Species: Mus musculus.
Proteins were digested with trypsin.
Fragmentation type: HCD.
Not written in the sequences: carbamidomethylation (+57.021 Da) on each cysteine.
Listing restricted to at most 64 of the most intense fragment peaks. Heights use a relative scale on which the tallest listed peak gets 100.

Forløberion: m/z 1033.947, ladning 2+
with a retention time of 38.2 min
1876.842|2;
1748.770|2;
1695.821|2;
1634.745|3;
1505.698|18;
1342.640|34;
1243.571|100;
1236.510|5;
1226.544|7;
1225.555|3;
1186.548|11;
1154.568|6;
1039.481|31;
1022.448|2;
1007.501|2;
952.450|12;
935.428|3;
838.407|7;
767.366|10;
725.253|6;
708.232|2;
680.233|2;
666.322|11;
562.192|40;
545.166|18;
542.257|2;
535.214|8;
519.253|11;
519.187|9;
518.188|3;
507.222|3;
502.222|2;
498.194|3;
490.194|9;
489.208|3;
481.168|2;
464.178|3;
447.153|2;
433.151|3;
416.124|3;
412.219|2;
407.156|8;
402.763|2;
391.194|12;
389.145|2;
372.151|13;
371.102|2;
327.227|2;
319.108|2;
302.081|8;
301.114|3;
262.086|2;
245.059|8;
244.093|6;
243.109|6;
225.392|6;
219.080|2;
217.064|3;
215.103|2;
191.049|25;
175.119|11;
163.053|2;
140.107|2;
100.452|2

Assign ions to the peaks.
y1 = 175.12 | y3 = 391.19 | y4 = 519.25 | y5 = 666.32 | y6 = 767.37 | y7 = 838.41 | y8 = 952.45 | y9 = 1039.48 | y10 = 1186.55 | y11 = 1243.57 | y12 = 1342.64 | y13 = 1505.70 | y14 = 1634.75 | y17 = 1876.84 | b1 = 191.05 | b2 = 262.09 | b3 = 319.11 | b4 = 433.15 | b5 = 562.19 | b6 = 725.25 | y4-NH3 = 502.22 | y8-NH3 = 935.43 | y9-NH3 = 1022.45 | y11-H2O = 1225.56 | y11-NH3 = 1226.54 | b4-NH3 = 416.12 | b5-CH4SO = 498.19 | b5-NH3 = 545.17 | b6-NH3 = 708.23 | a1 = 163.05 | AGN internal = 243.11 | NE internal = 244.09 | GNE internal = 301.11 | AGNE internal = 372.15 | NEY-H2O internal = 389.15 | NEY internal = 407.16 | GNEY internal = 464.18

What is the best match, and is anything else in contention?
1. [Carbamyl]-M[Oxidation]AGNEYVGFSNATFQSER (90%)